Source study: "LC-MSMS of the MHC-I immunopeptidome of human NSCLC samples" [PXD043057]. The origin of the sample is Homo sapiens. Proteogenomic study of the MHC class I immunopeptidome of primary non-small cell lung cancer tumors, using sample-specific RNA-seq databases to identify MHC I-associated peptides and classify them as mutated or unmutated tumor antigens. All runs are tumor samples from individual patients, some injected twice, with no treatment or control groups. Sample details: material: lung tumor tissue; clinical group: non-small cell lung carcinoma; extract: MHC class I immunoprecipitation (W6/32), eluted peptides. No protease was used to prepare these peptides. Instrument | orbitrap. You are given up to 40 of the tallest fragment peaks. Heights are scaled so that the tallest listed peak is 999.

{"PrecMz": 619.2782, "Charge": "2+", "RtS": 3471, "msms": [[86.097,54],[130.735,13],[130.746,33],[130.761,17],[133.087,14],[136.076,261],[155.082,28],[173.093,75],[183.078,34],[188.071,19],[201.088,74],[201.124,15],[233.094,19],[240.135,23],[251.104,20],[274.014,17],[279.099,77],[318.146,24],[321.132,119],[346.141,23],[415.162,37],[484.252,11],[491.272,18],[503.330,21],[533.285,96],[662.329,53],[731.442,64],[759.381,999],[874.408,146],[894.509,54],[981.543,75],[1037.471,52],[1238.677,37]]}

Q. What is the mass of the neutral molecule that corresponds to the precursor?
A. It is 1236.542 Da, since (m/z − 1.00728) × 2 gives that value.

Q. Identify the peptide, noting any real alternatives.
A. EAYDPETRAW
Reliability: 0.99

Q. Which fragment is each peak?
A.
  533.285 y(4)
  662.329 y(5)
  759.381 y(6)
  874.408 y(7)
  1037.471 y(8)
  201.088 b(2)
  183.078 b(2)-18
  346.141 b(3)-18
  173.093 a(2)
  251.104 internal YD-28
  279.099 internal YD
  484.252 internal PETR
  136.076 immonium Y

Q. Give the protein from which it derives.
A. Kelch-like protein 21 (KLHL21, Q9UJP4), residues 531 to 540.

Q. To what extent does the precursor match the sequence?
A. +0.6 ppm, based on a calculated m/z of 619.2778.

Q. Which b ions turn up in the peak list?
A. b2.